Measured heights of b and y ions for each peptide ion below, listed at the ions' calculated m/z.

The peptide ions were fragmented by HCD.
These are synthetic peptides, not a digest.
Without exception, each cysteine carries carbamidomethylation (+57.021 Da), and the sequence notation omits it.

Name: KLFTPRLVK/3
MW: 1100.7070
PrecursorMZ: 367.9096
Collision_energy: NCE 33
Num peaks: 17
147.11 25 y1
242.19 4 b2
246.18 4 y2
306.71 15 y5²⁺
357.24 10 y6²⁺
359.27 3 y3
372.23 11 b6²⁺
389.25 3 b3
428.77 2 b7²⁺
430.77 10 y7²⁺
478.31 4 b8²⁺
487.31 4 y8²⁺
515.37 5 y4
587.36 8 b5
612.42 100 y5
713.47 58 y6
860.54 32 y7

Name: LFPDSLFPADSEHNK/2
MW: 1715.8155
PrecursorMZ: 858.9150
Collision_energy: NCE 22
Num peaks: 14
261.16 9 y2
398.21 1 y3
560.27 8 b5
614.29 3 y5
673.36 10 b6
728.84 100 y13²⁺
802.37 8 y14²⁺
820.42 8 b7
897.41 29 y8
1044.47 13 y9
1157.56 2 y10
1244.59 2 y11
1359.62 2 y12
1456.67 9 y13

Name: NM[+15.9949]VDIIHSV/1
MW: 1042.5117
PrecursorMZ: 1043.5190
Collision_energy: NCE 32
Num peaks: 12
262.09 46 b2
342.18 100 y3
361.15 15 b3
455.26 22 y4
476.18 68 b4
568.35 10 y5
589.27 46 b5
683.37 10 y6
702.35 15 b6
782.44 5 y7
839.41 24 b7
926.44 9 b8

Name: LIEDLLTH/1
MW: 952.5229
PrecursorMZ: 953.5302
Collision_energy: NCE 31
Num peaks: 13
156.08 57 y1
227.18 31 b2
257.12 89 y2
356.22 7 b3
370.21 39 y3
471.24 100 b4
483.29 15 y4
584.33 58 b5
598.32 11 y5
697.41 11 b6
727.36 11 y6
798.46 12 b7
840.45 3 y7

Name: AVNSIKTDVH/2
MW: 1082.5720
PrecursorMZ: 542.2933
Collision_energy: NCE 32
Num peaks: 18
156.08 100 y1
171.11 38 b2
255.15 75 y2
285.16 8 b3
370.17 8 y3
372.19 17 b4
400.22 12 y7²⁺
457.24 71 y8²⁺
471.22 17 y4
485.27 8 b5
506.77 25 y9²⁺
599.31 38 y5
712.40 17 y6
714.41 4 b7
799.43 29 y7
829.44 46 b8
913.47 46 y8
928.51 21 b9

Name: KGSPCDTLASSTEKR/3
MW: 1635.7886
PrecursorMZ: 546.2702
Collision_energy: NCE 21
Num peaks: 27
152.11 6 y2²⁺
175.12 5 y1
186.12 4 b2
273.16 7 b3
303.21 26 y2
310.67 5 y5²⁺
354.19 16 y6²⁺
373.66 8 b7²⁺
389.71 22 y7²⁺
430.20 11 b8²⁺
432.26 4 y3
465.72 18 b9²⁺
496.77 18 y9²⁺
509.24 8 b10²⁺
530.24 4 b5
533.30 10 y4
620.34 17 y5
645.27 8 b6
667.80 11 b13²⁺
682.83 31 y12²⁺
707.37 32 y6
726.34 12 y13²⁺
746.31 22 b7
754.85 100 y14²⁺
778.41 24 y7
859.40 15 b8
930.43 9 b9

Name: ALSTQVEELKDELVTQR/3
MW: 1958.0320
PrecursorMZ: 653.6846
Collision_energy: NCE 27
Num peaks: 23
175.12 2 y1
185.13 27 b2
272.16 4 b3
303.18 1 y2
404.23 9 y3
494.77 3 y8²⁺
503.29 7 y4
551.32 4 y9²⁺
615.84 3 y10²⁺
616.38 5 y5
672.34 1 b12²⁺
680.36 11 y11²⁺
729.89 16 y12²⁺
745.42 3 y6
793.92 12 y13²⁺
844.45 19 y14²⁺
860.45 7 y7
887.96 100 y15²⁺
944.50 2 y16²⁺
988.54 3 y8
1101.63 1 y9
1230.67 1 y10
1359.71 1 y11

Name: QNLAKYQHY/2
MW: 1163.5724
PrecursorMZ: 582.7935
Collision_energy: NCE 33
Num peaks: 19
182.08 8 y1
243.11 47 b2
319.14 100 y2
356.19 20 b3
369.68 5 y5²⁺
405.20 12 y6²⁺
427.23 5 b4
447.20 17 y3
461.74 12 y7²⁺
492.26 28 b8²⁺
518.76 9 y8²⁺
555.32 2 b5
610.26 45 y4
718.39 12 b6
738.36 48 y5
809.39 64 y6
846.45 5 b7
922.48 32 y7
1036.52 9 y8